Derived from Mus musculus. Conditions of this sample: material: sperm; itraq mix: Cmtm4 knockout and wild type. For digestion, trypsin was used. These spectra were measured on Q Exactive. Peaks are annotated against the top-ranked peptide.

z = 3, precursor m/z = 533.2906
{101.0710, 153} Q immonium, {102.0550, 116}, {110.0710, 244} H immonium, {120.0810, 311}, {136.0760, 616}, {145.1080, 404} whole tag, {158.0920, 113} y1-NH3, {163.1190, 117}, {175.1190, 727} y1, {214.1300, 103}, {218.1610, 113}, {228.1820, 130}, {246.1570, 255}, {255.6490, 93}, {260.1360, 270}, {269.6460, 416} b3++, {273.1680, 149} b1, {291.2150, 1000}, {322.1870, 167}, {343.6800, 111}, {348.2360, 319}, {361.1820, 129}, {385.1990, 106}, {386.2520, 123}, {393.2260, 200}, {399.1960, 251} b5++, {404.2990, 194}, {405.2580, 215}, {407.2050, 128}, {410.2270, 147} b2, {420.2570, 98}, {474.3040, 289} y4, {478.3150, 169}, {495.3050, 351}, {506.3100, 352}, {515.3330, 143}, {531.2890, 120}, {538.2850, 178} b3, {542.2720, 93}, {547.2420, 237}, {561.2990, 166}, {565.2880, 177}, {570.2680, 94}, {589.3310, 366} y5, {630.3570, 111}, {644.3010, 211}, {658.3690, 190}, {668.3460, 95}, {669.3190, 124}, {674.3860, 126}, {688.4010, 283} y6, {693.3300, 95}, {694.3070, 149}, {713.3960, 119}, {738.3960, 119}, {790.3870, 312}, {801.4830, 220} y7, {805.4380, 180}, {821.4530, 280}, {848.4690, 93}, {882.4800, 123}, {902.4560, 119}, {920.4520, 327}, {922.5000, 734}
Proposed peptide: [iTRAQ4plex]-QHQMQLVDSIVR
Conf.: confident
PTMs: an iTRAQ 4-plex tag on the N-terminus | Molecular formula: C65[13C]3H116N21[15N]O20S | Share of listed intensity explained: 28% | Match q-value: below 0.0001 | Protein match: Nucleoprotein TPR (Tpr, F6ZDS4) | Position in protein: 672-683 | Organism: Mus musculus | Neutral mass: 1596.850 Da | Order not shown by the fragments: M4-Q5, S9-V11